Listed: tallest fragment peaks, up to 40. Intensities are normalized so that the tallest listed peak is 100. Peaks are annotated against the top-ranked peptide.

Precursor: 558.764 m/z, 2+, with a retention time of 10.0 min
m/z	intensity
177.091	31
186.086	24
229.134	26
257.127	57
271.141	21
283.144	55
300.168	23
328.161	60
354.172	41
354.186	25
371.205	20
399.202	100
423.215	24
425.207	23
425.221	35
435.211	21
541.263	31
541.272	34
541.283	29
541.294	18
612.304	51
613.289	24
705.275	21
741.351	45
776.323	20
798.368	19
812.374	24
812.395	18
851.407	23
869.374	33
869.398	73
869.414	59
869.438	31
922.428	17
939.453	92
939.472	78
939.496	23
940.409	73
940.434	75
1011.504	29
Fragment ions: y(2) 177.091 | b(3) 186.086 | a(4) 229.134 | b(4) 257.127 | internal GAAA 271.141 | a(5) 300.168 | b(5) 328.161 | a(6) 371.205 | b(6) 399.202 | b(8) 541.272 | b(9) 612.304 | b(10) 741.351 | b(11) 812.395 | b(12)-H2O 851.407 | b(12) 869.414 | b(13)-H2O 922.428 | b(13) 940.434 | b(14) 1011.504
Call: AGGAAAAAAEAGAAS
Chance of being right: 0.99
Runners-up: nothing close
Modifications: none
Calculated mass: 1115.5207 Da
Matched intensity: 47%
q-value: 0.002
Protein match: Myristoylated alanine-rich C-kinase substrate (MARCKS, P29966)
Measured neutral mass: 1115.513 Da
Stretches of unproven order: A1-G3

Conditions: In terms of species, the sample is from Homo sapiens. The sample: run type: fraction series; strain: IHW09090; material: HLA-homozygous B lymphoblastoid cells; medium: RPMI with 15% fetal bovine serum and sodium pyruvate; extract: HLA-DQ-bound peptides (SPVL3 antibody affinity eluate); fraction: RP-HPLC fraction 15. Enzyme field: none; sample not digested. Which instrument? TripleTOF 5600.